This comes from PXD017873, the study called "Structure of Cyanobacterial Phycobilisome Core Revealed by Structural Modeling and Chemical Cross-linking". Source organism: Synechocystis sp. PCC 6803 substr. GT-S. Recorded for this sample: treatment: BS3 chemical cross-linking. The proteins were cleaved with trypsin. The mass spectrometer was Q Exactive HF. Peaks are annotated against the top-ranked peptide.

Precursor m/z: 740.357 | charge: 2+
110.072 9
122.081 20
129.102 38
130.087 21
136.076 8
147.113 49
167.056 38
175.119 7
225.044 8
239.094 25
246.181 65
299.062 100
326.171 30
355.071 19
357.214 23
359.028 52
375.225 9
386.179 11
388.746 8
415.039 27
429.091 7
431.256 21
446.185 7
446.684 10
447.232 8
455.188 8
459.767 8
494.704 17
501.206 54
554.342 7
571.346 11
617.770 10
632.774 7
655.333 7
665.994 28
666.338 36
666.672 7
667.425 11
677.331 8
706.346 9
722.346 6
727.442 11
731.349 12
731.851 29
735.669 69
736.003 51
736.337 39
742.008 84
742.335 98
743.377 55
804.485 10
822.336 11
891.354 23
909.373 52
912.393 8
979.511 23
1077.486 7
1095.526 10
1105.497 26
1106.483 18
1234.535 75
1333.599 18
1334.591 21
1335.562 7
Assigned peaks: 147.11: y1 +K, 246.18: y2 +V, 375.23: y3 +E, 571.35: y5 +PV, 979.51: y9, 386.18: b3 +RND, 501.21: b4 +D, 822.34: b7 +GTY, 909.37: b8 +S, 455.19: b8^2, 1105.50: b10 +PV, 1234.54: b11 +E, 617.77: b11^2, 1333.60: b12 +V, 129.10: y1-H2O, 130.09: y1-NH3, 357.21: y3-H2O, 891.35: b8-H2O, 446.19: b8-H2O^2, 494.70: b9-H2O^2, 731.35: parent-H2O^2, 731.85: parent-NH3^2, 326.17: int(PVE), 136.08: immonium Y, 1334.59: b12+i
ID: RNDDGTYSPVEVK
Posterior probability: 99%
PTMs: none
Matched intensity: 40%
Backbone bonds with an ion: 7 of 12
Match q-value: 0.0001
From protein: Co-chaperonin GroES (groES, Q05971)
Residues: 56-68
Species: Synechocystis sp.
Order taken from the database: R1-D3, G5-Y7, P9-V10